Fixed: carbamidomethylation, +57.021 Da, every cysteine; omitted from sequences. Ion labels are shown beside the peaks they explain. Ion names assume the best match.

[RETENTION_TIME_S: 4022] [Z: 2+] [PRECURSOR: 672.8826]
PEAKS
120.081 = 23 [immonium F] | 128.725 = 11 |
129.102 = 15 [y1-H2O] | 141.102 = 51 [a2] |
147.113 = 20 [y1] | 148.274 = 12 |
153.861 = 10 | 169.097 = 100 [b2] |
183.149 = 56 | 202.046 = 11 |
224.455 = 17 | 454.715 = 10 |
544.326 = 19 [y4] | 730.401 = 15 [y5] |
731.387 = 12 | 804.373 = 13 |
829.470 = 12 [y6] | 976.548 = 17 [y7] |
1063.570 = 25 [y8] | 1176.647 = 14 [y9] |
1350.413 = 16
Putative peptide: APISFVWHFIK
Certainty: good
Modified residues: none; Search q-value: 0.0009; Protein's organism: Sordaria macrospora; Precursor neutral mass: 1343.751 Da; Order not fixed by the main ion series: A1-P2, H8-I10

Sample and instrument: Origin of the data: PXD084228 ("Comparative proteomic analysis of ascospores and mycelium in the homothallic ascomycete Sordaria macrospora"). Organism: Sordaria macrospora. Digestion protease: trypsin. MS instrument: Q Exactive HF | fragmentation: HCD.